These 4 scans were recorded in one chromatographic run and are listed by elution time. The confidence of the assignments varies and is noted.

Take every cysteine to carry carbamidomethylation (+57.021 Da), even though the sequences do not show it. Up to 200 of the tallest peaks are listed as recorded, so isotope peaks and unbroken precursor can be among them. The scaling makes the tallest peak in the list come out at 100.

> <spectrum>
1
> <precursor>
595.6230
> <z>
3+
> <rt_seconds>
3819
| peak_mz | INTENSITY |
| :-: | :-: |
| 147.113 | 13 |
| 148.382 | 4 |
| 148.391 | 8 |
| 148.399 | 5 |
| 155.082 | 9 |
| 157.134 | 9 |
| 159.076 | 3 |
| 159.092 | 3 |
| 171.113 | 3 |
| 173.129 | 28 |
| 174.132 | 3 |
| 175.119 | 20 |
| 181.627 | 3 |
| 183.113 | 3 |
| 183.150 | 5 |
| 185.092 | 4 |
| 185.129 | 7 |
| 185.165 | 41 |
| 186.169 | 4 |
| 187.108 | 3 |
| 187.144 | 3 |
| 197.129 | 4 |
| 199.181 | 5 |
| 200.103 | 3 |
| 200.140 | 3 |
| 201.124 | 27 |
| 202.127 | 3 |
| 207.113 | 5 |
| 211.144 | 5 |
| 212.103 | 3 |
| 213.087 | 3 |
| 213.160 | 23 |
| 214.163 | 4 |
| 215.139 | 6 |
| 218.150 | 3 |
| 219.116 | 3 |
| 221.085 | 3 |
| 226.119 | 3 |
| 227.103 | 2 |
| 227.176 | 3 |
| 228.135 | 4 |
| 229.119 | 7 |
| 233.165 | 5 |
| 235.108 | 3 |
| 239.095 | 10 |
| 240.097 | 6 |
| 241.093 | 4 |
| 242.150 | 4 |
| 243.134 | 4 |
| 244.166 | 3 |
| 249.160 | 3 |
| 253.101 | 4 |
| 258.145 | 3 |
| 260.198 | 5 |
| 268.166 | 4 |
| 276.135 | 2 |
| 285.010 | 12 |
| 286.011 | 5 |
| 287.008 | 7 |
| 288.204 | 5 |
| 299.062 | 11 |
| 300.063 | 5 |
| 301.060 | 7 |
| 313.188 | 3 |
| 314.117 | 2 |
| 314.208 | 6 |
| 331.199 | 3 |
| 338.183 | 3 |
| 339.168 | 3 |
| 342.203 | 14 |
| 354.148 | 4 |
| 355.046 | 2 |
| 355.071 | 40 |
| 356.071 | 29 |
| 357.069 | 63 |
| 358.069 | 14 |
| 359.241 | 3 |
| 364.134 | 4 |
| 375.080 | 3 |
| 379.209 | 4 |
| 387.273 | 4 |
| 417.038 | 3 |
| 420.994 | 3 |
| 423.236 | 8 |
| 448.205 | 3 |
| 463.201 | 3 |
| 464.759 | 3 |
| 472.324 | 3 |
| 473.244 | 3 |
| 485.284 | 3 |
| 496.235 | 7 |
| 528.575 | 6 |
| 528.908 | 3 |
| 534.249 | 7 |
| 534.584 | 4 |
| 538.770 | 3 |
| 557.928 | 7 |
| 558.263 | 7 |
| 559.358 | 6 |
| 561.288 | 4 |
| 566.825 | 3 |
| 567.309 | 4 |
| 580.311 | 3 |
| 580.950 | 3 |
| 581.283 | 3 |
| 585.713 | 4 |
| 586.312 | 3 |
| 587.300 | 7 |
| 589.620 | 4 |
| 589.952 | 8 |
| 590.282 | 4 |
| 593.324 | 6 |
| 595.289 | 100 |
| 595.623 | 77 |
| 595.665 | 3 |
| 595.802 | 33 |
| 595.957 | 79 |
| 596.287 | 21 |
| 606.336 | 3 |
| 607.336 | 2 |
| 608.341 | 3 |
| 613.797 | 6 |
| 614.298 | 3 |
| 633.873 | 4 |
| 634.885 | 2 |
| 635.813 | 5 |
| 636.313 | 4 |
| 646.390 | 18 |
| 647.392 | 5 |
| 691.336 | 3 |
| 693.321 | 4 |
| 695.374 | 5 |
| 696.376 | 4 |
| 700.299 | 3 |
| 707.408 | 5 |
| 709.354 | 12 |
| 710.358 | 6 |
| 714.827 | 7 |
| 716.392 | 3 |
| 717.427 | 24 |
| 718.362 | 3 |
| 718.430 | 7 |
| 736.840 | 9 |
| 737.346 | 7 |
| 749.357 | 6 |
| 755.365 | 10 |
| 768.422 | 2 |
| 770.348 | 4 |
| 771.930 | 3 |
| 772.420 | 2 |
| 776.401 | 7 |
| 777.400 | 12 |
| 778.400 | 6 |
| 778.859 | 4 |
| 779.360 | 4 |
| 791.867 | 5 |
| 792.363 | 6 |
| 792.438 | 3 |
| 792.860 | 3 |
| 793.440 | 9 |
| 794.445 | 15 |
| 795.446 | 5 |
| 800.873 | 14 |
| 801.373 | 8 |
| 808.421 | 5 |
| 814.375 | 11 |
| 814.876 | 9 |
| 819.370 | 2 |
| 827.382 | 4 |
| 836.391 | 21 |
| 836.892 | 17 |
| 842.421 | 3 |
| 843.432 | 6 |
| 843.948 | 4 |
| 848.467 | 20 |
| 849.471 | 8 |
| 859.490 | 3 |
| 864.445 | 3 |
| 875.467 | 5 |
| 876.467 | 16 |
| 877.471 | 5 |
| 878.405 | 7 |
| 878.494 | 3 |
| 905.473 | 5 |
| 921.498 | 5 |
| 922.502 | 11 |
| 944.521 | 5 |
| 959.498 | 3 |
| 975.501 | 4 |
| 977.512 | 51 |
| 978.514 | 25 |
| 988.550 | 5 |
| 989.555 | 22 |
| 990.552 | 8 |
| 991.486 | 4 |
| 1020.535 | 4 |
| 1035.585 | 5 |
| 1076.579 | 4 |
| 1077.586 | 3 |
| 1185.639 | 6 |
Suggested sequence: IAQSDYIPTQQDVLR with a calcium ion in place of two protons (+37.947 Da); the site is not settled
Match confidence: low
Fragment ions: 595.957 -> precursor³⁺+i | 595.623 -> precursor³⁺ | 836.391 -> y14²⁺ | 596.287 -> precursor³⁺+2i | 175.119 -> y1 | 836.892 -> y14²⁺+i | 800.873 -> y13²⁺ | 157.134 -> a2 | 736.840 -> y12²⁺ | 589.952 -> precursor-NH3³⁺ | 801.373 -> y13²⁺+i | 737.346 -> y12²⁺+i | 534.249 -> y13³⁺ | 185.129 -> b2 | 558.263 -> y14³⁺+i | 557.928 -> y14³⁺ | 792.363 -> y13-NH3²⁺ | 791.867 -> y13-H2O²⁺ | 635.813 -> y10²⁺ | 288.204 -> y2 | 387.273 -> y3 | 636.313 -> y10²⁺+i | 693.321 -> y11²⁺ | 827.382 -> y14-H2O²⁺ | 534.584 -> y13³⁺+i | 589.620 -> precursor-H2O³⁺ | 590.282 -> precursor-NH3³⁺+i | 792.860 -> y13-NH3²⁺+i | 313.188 -> b3

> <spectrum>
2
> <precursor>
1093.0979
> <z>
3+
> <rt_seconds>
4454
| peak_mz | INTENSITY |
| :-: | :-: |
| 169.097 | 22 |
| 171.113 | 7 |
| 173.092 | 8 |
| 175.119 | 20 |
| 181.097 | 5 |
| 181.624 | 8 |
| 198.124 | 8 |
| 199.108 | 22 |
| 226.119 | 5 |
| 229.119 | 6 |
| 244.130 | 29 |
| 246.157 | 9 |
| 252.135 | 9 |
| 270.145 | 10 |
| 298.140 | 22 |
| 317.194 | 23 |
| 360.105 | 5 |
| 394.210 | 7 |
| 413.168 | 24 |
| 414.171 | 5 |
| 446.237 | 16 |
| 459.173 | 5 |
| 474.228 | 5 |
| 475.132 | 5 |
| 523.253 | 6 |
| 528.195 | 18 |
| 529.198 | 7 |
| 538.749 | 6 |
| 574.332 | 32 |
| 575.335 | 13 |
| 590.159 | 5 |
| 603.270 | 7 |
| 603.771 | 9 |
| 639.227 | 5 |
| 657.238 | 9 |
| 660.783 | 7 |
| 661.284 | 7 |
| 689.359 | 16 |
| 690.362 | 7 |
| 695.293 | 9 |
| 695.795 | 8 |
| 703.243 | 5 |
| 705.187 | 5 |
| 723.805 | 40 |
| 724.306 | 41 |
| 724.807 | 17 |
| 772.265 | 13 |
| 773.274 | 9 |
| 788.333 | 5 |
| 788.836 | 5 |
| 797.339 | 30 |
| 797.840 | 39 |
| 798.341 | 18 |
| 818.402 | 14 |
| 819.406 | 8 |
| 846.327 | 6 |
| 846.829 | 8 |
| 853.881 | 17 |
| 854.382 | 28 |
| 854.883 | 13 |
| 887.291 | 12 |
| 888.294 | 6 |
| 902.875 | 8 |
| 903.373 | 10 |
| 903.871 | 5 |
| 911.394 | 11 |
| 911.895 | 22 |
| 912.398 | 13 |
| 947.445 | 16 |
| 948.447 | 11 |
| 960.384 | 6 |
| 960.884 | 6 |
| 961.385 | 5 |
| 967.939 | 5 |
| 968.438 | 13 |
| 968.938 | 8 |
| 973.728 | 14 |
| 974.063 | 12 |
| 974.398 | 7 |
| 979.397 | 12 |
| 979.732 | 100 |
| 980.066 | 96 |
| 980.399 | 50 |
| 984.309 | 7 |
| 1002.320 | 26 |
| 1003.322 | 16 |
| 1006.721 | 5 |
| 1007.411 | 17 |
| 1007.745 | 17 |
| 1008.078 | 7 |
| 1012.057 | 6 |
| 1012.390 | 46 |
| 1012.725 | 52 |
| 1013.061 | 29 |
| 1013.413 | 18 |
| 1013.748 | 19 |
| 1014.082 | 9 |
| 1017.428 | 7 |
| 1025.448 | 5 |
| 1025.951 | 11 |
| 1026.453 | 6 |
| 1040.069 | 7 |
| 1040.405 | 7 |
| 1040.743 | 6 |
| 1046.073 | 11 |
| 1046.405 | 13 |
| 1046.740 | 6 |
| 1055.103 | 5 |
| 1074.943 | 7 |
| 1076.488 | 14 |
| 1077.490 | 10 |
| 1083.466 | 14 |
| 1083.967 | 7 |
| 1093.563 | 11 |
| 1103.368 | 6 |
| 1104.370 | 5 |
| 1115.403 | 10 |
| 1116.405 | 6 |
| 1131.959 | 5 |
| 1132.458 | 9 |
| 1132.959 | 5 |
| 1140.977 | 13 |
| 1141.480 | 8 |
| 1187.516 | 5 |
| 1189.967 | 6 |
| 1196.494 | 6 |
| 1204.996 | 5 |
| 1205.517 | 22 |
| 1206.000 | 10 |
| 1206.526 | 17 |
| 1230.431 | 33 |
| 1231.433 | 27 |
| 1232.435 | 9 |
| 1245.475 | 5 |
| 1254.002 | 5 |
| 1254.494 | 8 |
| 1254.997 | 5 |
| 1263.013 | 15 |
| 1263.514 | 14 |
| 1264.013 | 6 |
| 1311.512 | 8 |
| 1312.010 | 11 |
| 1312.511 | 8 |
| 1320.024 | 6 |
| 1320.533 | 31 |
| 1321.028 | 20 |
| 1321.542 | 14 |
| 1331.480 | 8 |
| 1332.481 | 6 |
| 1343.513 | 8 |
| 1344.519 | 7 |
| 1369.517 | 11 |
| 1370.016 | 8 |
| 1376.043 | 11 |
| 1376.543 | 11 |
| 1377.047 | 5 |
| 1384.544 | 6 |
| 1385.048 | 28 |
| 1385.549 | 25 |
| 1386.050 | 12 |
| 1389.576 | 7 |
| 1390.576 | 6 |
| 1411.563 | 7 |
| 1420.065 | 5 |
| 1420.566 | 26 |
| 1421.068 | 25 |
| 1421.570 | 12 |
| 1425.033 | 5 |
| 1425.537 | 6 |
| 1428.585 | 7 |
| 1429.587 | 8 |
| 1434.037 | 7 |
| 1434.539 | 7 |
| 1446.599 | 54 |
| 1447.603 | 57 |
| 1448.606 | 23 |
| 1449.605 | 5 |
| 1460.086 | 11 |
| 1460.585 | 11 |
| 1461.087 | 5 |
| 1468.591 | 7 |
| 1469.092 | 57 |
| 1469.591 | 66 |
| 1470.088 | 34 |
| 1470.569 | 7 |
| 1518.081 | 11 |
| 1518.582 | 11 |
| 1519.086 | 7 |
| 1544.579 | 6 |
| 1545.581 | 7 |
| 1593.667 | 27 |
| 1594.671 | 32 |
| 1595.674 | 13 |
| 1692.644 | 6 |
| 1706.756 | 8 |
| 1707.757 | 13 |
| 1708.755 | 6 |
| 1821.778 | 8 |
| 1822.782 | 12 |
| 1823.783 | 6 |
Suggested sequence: AATPAEDDEDDDIDLFGS[Phospho]DEEEEDKEAAR
Match confidence: very high
Fragment ions: 1447.603 -> y13-H3PO4+i | 1446.599 -> y13-H3PO4 | 724.306 -> y13-H3PO4²⁺+i | 723.805 -> y13-H3PO4²⁺ | 797.840 -> y14-H3PO4²⁺+i | 574.332 -> y5 | 1594.671 -> y14-H3PO4+i | 797.339 -> y14-H3PO4²⁺ | 244.130 -> b3 | 854.382 -> y15-H3PO4²⁺+i | 1593.667 -> y14-H3PO4 | 413.168 -> int PAED | 317.194 -> y3 | 1448.606 -> y13-H3PO4+2i | 298.140 -> int PAE | 911.895 -> y16-H3PO4²⁺+i | 175.119 -> y1 | 798.341 -> y14-H3PO4²⁺+2i | 528.195 -> int PAEDD | 853.881 -> y15-H3PO4²⁺ | 724.807 -> y13-H3PO4²⁺+2i | 689.359 -> y6 | 947.445 -> y8 | 446.237 -> y4 | 818.402 -> y7 | 1076.488 -> y9 | 1595.674 -> y14-H3PO4+2i | 575.335 -> y5+i | 912.398 -> y16-H3PO4²⁺+2i | 854.883 -> y15-H3PO4²⁺+2i | 1707.757 -> y15-H3PO4+i | 1822.782 -> y16-H3PO4+i | 1025.951 -> y18-H3PO4²⁺+i | 1312.010 -> y22²⁺+i | 911.394 -> y16-H3PO4²⁺ | 948.447 -> y8+i | 903.373 -> y15²⁺+i | 1077.490 -> y9+i | 270.145 -> int ATP | 657.238 -> int PAEDDE | 695.293 -> y12-H3PO4²⁺ | 252.135 -> int ATP-H2O | 246.157 -> y2 | 1132.458 -> y19²⁺+i | 603.771 -> y10²⁺+i | 1706.756 -> y15-H3PO4 | 902.875 -> y15²⁺ | 695.795 -> y12-H3PO4²⁺+i | 846.829 -> y14²⁺+i | 1821.778 -> y16-H3PO4 | 1312.511 -> y22²⁺+2i | 819.406 -> y7+i | 1311.512 -> y22²⁺ | 1389.576 -> y12-H3PO4 | 661.284 -> y11²⁺+i | 1468.591 -> y26-H3PO4²⁺ | 690.362 -> y6+i | 660.783 -> y11²⁺ | 1545.581 -> y13+i | 603.270 -> y10²⁺ | 394.210 -> b5-H2O | 529.198 -> int PAEDD+i | 1390.576 -> y12-H3PO4+i | 1320.024 -> y23-H3PO4²⁺ | 523.253 -> b6-H2O | 1012.057 -> y26³⁺ | 1026.453 -> y18-H3PO4²⁺+2i | 1708.755 -> y15-H3PO4+2i | 1425.537 -> y24-NH3²⁺+i | 1384.544 -> y24-H3PO4²⁺ | 960.884 -> y16²⁺+i | 1823.783 -> y16-H3PO4+2i | 960.384 -> y16²⁺ | 1544.579 -> y13 | 846.327 -> y14²⁺ | 538.749 -> y9²⁺ | 226.119 -> b3-H2O | 1425.033 -> y24-NH3²⁺ | 414.171 -> int PAED+i | 903.871 -> y15²⁺+2i | 967.939 -> y17-H3PO4²⁺ | 474.228 -> y8²⁺ | 475.132 -> int DDED | 1025.448 -> y18-H3PO4²⁺ | 1187.516 -> y10-H2O | 961.385 -> y16²⁺+2i | 1449.605 -> y13-H3PO4+3i | 1420.065 -> y25-H3PO4²⁺ | 459.173 -> int DDDI | 1132.959 -> y19²⁺+2i | 1204.996 -> y21-H3PO4²⁺ | 1131.959 -> y19²⁺ | 1245.475 -> y21-NH3²⁺ | 360.105 -> int EDD

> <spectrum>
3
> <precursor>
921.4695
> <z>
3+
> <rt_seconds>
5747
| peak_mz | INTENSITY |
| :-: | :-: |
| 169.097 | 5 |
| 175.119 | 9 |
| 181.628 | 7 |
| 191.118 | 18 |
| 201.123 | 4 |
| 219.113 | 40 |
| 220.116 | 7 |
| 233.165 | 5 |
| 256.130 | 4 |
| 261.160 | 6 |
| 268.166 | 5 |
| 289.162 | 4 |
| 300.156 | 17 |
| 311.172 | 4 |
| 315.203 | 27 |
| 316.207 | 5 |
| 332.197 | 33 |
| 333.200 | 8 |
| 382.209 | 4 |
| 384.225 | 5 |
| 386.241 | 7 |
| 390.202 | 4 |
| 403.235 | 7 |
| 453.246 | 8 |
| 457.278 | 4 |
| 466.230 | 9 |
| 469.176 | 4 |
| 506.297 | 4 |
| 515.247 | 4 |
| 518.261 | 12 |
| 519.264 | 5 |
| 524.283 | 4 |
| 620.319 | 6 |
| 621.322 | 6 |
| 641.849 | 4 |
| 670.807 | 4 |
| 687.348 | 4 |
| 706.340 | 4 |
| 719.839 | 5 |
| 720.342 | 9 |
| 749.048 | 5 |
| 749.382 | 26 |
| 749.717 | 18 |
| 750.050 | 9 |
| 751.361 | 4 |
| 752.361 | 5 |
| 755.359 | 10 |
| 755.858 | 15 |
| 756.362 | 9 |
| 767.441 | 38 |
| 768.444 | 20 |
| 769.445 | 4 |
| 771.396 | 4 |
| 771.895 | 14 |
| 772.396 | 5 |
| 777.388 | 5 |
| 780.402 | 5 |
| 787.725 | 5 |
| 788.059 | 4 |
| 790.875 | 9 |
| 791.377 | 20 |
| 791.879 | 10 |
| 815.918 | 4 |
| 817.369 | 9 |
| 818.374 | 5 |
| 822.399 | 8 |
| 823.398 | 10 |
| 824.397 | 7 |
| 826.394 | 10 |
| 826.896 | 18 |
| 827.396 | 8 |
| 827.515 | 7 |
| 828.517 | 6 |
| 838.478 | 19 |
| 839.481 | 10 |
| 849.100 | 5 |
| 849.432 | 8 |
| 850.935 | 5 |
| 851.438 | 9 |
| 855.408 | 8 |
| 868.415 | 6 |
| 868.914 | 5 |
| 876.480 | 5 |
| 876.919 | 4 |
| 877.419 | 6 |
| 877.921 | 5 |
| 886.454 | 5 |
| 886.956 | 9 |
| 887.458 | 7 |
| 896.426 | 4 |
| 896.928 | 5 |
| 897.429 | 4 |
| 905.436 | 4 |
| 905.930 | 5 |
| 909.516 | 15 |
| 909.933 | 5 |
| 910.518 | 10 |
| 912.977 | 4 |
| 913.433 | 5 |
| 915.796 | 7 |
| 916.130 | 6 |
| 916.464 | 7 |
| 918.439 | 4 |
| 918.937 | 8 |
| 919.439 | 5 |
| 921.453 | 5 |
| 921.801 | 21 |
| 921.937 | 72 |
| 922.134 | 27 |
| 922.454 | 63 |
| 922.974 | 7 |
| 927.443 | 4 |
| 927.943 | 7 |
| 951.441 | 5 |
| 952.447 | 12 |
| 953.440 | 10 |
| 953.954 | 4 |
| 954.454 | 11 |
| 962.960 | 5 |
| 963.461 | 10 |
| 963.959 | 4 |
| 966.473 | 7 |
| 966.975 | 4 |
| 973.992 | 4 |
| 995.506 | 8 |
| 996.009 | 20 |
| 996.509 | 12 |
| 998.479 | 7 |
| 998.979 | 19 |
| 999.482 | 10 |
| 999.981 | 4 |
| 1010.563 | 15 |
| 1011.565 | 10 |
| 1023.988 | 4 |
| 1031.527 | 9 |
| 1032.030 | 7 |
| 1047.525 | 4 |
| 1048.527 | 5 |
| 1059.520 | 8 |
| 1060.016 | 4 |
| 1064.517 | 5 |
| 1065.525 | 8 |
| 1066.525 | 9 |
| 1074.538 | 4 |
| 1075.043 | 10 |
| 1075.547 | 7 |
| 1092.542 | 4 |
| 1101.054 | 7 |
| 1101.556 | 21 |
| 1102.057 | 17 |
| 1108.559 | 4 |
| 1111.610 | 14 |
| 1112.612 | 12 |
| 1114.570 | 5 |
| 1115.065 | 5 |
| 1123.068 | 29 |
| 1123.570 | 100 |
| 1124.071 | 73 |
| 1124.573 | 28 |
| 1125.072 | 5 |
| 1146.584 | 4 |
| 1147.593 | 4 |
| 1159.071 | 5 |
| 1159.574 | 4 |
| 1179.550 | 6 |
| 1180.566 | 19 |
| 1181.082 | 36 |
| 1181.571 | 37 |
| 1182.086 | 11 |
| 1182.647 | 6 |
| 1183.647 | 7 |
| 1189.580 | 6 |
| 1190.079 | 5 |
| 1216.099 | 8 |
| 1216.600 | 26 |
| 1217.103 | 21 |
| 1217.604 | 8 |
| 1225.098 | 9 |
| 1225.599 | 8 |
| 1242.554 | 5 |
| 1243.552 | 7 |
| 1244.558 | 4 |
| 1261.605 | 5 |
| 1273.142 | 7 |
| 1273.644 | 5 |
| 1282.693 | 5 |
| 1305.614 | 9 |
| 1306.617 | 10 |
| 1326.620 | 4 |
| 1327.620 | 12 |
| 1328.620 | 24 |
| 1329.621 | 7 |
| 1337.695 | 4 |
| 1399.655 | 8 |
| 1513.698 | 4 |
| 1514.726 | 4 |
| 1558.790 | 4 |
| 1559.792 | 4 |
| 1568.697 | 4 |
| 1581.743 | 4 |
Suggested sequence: no reliable match

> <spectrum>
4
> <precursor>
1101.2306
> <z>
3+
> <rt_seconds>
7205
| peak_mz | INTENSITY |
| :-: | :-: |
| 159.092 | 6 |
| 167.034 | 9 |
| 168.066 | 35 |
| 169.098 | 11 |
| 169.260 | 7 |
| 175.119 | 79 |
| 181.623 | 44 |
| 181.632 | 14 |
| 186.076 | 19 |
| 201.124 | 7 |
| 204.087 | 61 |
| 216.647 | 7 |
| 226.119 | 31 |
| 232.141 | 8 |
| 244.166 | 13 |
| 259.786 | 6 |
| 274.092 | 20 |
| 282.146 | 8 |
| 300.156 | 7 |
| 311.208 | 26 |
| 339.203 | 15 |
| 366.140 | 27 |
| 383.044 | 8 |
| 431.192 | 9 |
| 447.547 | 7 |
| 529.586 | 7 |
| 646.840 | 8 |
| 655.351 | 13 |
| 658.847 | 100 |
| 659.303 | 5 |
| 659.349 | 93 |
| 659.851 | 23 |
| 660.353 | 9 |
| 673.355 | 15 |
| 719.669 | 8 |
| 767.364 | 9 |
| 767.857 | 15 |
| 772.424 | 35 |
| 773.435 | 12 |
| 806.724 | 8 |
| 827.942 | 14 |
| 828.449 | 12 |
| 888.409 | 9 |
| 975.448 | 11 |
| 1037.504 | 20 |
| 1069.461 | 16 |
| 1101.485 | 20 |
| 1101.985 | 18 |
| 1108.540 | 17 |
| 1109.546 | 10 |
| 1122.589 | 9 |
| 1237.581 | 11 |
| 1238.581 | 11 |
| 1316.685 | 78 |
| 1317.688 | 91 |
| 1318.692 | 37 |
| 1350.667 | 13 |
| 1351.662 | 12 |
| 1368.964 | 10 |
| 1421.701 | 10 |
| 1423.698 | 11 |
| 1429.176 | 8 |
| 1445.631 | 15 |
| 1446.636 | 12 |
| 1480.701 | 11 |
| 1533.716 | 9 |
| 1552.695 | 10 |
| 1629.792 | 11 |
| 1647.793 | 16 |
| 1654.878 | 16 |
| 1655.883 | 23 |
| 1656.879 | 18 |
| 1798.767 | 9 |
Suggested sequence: DPFADLSDLSSSLQGLPAGLPPGGFVATSASTPK selected as M+1
Match confidence: low
Fragment ions: 658.847 -> y14²⁺ | 659.349 -> y14²⁺+i | 1317.688 -> y14+i | 1316.685 -> y14 | 1318.692 -> y14+2i | 226.119 -> int PAG | 1655.883 -> y18+i | 659.851 -> y14²⁺+2i | 1656.879 -> y18+2i | 1654.878 -> y18 | 673.355 -> y7-H2O | 339.203 -> int GLPA | 827.942 -> y18²⁺ | 244.166 -> y2 | 828.449 -> y18²⁺+i | 1122.589 -> y12 | 660.353 -> y14²⁺+3i | 1533.716 -> b15 | 431.192 -> b4 | 300.156 -> int ADL | 659.303 -> b6

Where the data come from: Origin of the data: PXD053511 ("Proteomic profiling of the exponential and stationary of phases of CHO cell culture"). Taxon: Cricetulus griseus. Peptides were generated by digestion with trypsin. The measurements used Orbitrap Eclipse as the mass spectrometer and HCD for fragmentation.